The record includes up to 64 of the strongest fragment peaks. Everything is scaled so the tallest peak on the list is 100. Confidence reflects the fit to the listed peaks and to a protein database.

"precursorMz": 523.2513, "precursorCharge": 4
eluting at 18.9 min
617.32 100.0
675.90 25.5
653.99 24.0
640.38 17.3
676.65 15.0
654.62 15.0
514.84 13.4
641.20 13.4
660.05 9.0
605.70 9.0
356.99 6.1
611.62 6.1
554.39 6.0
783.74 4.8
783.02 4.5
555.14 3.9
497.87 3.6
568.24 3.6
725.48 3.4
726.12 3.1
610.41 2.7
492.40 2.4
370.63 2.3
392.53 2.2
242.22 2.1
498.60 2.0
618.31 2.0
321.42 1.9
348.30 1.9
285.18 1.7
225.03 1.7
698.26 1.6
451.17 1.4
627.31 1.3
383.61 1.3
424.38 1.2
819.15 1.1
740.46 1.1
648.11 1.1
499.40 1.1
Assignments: 242.22 = b2, 492.40 = b9++, 554.39 = y8++, 617.32 = y15+++, 640.38 = y10++, 653.99 = y16-H2O+++ or y16-NH3+++, 660.05 = y16+++, 675.90 = y11++, 725.48 = y12++, 783.02 = y13++
Proposed peptides:
- LQFHDVAGDIFHQQC[+47.9847]KR | 85%
- another sequence or form | 15%
Elemental formula: C90H136N28O28S
Intensity explained: 61%
Cleavages seen: 7 of 16
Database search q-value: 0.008
Residues the ladder does not order: F3-H4, G8-D9, I10-R17

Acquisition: The sample was taken from Homo sapiens. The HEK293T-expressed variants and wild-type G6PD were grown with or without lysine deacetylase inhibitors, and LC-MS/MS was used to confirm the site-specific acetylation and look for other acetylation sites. Conditions of this sample: strain: HEK293T; material: Flag-immunopurified G6PD from cells; genotype: G6PD site-specific acetyl-lysine K432; extract: in-gel trypsin digest of G6PD band. The digestion used trypsin. Recorded with CID fragmentation (instrument: LTQ Orbitrap). Fragment tolerance: 0.5 m/z.